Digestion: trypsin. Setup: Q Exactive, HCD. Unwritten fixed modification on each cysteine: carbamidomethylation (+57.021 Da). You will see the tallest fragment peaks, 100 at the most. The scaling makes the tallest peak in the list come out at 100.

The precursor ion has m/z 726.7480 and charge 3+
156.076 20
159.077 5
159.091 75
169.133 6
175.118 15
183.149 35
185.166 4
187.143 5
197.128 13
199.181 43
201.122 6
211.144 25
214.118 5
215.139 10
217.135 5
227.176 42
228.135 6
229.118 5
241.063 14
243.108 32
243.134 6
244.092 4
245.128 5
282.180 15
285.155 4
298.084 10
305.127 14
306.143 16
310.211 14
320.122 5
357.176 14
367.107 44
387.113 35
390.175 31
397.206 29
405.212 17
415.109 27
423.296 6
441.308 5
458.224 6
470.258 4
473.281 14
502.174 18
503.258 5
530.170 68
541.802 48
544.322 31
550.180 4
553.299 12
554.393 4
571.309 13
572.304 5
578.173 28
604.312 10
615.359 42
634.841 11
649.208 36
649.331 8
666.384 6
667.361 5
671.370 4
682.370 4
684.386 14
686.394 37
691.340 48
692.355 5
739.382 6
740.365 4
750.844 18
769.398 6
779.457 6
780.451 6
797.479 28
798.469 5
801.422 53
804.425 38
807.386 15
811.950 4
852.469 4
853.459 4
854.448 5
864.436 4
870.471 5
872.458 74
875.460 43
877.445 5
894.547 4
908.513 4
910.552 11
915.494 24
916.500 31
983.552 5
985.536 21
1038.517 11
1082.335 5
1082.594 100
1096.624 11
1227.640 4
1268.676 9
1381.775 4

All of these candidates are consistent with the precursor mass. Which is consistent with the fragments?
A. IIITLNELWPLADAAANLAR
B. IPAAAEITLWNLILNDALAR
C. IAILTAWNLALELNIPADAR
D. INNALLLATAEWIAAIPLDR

Chosen: A (IIITLNELWPLADAAANLAR). b and y ions matched in the spectrum: 18 for A, 5 for B, 1 for C and 2 for D.

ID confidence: confident, 99%
Peak annotations: 159.091 is immonium W | 175.118 is y1 | 183.149 is internal PL-CO | 187.143 is internal IT-CO | 197.128 is internal IT-H2O | 199.181 is a2 | 211.144 is internal PL | 214.118 is internal AAA | 215.139 is internal IT | 227.176 is b2 | 228.135 is internal LN | 243.134 is internal EL | 244.092 is internal NE | 282.180 is internal PLA | 357.176 is internal LNE | 397.206 is internal PLAD | 423.296 is b4-H2O | 441.308 is b4 | 458.224 is internal TLNE | 470.258 is internal LNEL | 473.281 is y4 | 541.802 is y11^2 | 544.322 is y5 | 554.393 is b5 | 615.359 is y6 | 634.841 is y12^2 | 682.370 is y13-H2O^2 | 686.394 is y7 | 779.457 is b7-H2O | 780.451 is b7-NH3 | 797.479 is b7 | 801.422 is y8 | 854.448 is y9-H2O | 872.458 is y9 | 910.552 is b8 | 985.536 is y10 | 1082.594 is y11 | 1268.676 is y12 | 1381.775 is y13